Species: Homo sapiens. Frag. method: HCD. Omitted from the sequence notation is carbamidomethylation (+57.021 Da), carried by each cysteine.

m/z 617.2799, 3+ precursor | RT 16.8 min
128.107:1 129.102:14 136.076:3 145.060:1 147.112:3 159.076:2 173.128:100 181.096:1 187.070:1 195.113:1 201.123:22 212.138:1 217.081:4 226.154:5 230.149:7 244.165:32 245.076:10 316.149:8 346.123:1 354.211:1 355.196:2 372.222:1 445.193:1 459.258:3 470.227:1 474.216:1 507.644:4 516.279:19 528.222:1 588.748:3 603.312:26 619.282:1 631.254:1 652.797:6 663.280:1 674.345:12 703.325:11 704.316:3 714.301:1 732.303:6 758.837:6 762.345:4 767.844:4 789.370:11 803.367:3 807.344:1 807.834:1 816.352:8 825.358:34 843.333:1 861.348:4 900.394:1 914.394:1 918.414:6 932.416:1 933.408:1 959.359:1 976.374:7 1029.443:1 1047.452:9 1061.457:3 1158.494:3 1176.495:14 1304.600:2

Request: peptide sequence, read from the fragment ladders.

Precursor neutral mass is 1848.818 Da (m/z 617.2799, charge state 3+).

Reading the y ions from the C-terminus, with water plus a proton (19.018) as the start:
y1 147.112: +128.094 = K
y2 244.165: +97.053 = P
y3 372.222: +128.057 = Q
y4 459.258: +87.036 = S
y5 516.279: +57.021 = G
y6 603.312: +87.033 = S
y8 789.370: +186.058 = a gap (could be A + D, or E + G, in either order)
y9 918.414: +129.044 = E
y10 1047.452: +129.038 = E
y12 1304.600: +257.148 = a gap (could be E + K, or R + T, in either order)
Last y ion to MH+: 545.23 = a gap that this step does not resolve

b ions in order from the N-terminus, measured from a proton (1.007):
b2 201.123: +200.116 = a gap (could be L/I + S, or T + V, in either order)
b3 316.149: +115.026 = D
b4 445.193: +129.044 = E
b? 803.367: +358.174 = a gap that this step does not resolve
b? 932.416: +129.049 = E
b? 1061.457: +129.041 = E
b? 1176.495: +115.038 = D

Given the precursor mass, the b ion at 445.193 and the y ion at 1304.600 break bonds that are 101.04 apart: T
Given the precursor mass, the b ion at 1176.495 and the y ion at 603.312 break bonds that are 71.03 apart: A

From these steps alone: [200.116 Da]DET[257.148 Da]EEDASGSQPK.

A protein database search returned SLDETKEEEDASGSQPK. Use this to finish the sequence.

SL accounts for the 200.116 gap (calc. 200.116).
KE accounts for the 257.148 gap (calc. 257.138).
Whole peptide: calculated 1848.822 Da, measured 1848.818.

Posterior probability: 99%
Fragment assignments: a_2 (173.128), y_15^2+ (825.358), y_2 (244.165), y_6 (603.312), b_2 (201.123), y_5 (516.279), y_1-H2O (129.102), b_10 (1176.495), y_13^2+ (703.325), y_8 (789.370), int(DE) (245.076), y_10 (1047.452), y_15-H2O^2+ (816.352), b_3 (316.149), int(TK) (230.149), y_9 (918.414), y_12^2+ (652.797), y_14-H2O^2+ (758.837), y_2-H2O (226.154), y_14^2+ (767.844), int(DE-CO) (217.081), b_10^2+ (588.748), y_1 (147.112), b_10-H2O (1158.494), b_7 (803.367), y_4 (459.258), b_9 (1061.457), y_3-NH3 (355.196), int(AS) (159.076), y_12 (1304.600), int(DET) (346.123), int(DETK) (474.216), y_10-H2O (1029.443), y_3 (372.222), b_8 (932.416), y_9-H2O (900.394), int(DA) (187.070), b_5-H2O (528.222), y_3-H2O (354.211), b_8-H2O (914.394), int(TK-H2O) (212.138), b_4 (445.193), int(SG) (145.060)